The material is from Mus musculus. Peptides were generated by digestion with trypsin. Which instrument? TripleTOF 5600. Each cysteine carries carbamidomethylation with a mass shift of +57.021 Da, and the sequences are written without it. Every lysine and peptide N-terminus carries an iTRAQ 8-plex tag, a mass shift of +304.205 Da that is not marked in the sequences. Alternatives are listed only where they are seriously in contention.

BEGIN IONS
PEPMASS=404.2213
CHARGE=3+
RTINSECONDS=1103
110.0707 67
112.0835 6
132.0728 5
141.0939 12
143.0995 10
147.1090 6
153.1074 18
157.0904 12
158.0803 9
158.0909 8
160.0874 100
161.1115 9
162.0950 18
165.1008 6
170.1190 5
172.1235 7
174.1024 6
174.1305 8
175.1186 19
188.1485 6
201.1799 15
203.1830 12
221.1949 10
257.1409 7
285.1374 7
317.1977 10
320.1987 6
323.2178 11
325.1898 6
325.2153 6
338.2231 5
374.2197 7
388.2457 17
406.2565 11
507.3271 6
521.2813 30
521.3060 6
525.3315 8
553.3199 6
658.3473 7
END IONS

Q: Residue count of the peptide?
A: Its length is 7 residues.

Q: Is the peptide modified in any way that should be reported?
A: None.

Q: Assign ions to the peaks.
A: 175.1186 y_1+, 374.2197 y_3+, 521.2813 y_4+, 658.3473 y_5+, 406.2565 b_1+, 553.3199 b_2+, 158.0909 y_1-NH3+, 525.3315 a_2+, 110.0707 imm(H)

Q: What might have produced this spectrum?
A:
* TFHFQAR - high, 98%

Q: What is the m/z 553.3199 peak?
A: It is b_2+ at m/z 553.3199: the first 2 residues (TF), charge 1+.

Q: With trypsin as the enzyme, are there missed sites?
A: It has none.

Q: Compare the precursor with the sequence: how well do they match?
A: From the calculated m/z, 404.2260, an error of -11.6 ppm follows.

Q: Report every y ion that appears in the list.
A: y1, y3, y4 and y5.